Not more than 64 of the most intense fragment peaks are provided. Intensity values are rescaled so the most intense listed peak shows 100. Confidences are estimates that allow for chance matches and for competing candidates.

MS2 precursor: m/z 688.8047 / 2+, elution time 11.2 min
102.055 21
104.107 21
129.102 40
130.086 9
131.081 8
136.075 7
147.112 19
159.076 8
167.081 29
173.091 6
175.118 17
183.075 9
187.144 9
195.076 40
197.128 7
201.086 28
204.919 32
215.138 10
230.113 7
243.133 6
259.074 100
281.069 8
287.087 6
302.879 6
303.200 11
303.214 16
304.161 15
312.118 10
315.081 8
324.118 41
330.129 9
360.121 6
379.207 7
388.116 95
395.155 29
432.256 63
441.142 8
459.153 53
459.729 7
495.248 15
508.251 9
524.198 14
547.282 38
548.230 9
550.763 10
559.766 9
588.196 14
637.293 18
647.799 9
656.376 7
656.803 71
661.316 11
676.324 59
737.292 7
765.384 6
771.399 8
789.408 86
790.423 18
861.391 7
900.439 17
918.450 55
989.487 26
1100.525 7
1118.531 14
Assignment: not identified

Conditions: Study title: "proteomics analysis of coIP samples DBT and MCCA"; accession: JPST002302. This sample is of Mus musculus origin. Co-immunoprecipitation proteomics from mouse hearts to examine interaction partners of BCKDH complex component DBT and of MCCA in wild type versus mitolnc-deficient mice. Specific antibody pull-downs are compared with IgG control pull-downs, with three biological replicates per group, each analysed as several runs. Proteolysis: trypsin. Which instrument and fragmentation? Q Exactive and HCD.